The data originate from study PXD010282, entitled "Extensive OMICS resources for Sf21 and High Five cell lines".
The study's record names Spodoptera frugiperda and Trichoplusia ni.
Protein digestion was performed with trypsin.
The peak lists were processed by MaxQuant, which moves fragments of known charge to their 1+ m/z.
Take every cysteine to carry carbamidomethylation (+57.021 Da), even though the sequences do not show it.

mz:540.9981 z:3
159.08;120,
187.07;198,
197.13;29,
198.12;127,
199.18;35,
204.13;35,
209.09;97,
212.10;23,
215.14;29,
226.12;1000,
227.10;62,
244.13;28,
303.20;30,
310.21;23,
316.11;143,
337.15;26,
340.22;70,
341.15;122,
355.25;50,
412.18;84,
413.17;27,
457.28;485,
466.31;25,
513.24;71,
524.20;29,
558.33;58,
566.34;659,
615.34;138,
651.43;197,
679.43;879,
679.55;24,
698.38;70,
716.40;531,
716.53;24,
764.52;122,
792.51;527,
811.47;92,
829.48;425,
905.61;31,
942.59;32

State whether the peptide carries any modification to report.
No, there is none to report.

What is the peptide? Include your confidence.
RVVPNILITGTPGVGK (0.99)

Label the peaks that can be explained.
159.08 int(TG); 197.13 int(VP); 204.13 y2; 212.10 int(PN); 215.14 int(IT); 303.20 y3; 340.22 b6++; 355.25 b3; 457.28 y5; 558.33 y6; 566.34 b5; 615.34 y7; 651.43 a6; 679.43 b6; 698.38 y8-H2O; 716.40 y8; 792.51 b7; 811.47 y9-H2O; 829.48 y9

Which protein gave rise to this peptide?
Adenylate kinase isoenzyme 6 homolog (LOC113501798, A0A7E5WDT5, Trichoplusia ni), residues 4 to 19.

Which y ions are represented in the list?
y2, y3, y5, y6, y7, y8 and y9.